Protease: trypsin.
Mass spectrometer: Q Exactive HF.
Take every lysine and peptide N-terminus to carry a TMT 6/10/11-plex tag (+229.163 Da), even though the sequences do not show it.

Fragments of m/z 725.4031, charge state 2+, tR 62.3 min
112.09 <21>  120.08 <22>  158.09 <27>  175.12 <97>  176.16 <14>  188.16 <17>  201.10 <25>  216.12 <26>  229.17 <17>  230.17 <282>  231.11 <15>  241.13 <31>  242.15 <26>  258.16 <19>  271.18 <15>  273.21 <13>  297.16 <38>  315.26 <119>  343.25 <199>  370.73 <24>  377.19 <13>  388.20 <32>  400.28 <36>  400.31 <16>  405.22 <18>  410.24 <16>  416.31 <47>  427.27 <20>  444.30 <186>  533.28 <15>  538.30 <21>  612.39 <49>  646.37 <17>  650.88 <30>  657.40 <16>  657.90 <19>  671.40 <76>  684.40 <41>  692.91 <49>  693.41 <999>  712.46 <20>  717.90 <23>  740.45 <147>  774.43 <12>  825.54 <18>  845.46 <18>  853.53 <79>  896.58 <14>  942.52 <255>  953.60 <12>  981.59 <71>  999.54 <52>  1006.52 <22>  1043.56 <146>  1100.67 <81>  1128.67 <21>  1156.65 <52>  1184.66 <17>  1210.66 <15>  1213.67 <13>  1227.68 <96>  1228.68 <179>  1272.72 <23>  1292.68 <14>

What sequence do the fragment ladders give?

The precursor, m/z 725.4031 with charge state 2+, has neutral mass 1448.792 Da.

b ladder as read from the N-terminus, with a proton (1.007) as the base:
b1 343.25: +342.24 = L/I with the terminal +229.16
b2 444.30: +101.05 = T
b4 612.39: +168.09 = maybe A + P; order not shown
b5 740.45: +128.06 = Q
b6 853.53: +113.08 = L/I
b7 981.59: +128.06 = Q
b8 1128.67: +147.08 = F
Taking water and the last b ion from MH+ leaves 303.12 = maybe M(+15.99) + R; order not shown

The steps fix LT[168.09]QLQF[303.12], where a mass stands for residues that they leave open. Leu and Ile weigh the same, so both are written L.

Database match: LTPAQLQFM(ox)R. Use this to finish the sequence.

The gap of 168.09 is PA, calculated 168.090.
The gap of 303.12 is M(ox)R, calculated 303.137.
Whole peptide: calculated 1448.801 Da, measured 1448.792.

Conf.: high, 99%
Fragment matches:
175.12: y1
1006.52: y8
343.25: b1
444.30: b2
612.39: b4
740.45: b5
853.53: b6
981.59: b7
1128.67: b8
158.09: y1-NH3
258.16: y2-CH4SO
405.22: y3-CH4SO
533.28: y4-CH4SO
646.37: y5-CH4SO
774.43: y6-CH4SO
845.46: y7-CH4SO
942.52: y8-CH4SO
1043.56: y9-CH4SO
315.26: a1
416.31: a2
712.46: a5
825.54: a6
953.60: a7
1100.67: a8
693.41: parent-CH4SO^2
297.16: int(PAQ)
410.24: int(PAQL)
538.30: int(PAQLQ)
112.09: imm(R-NH3)
120.08: imm(F)
230.17: whole tag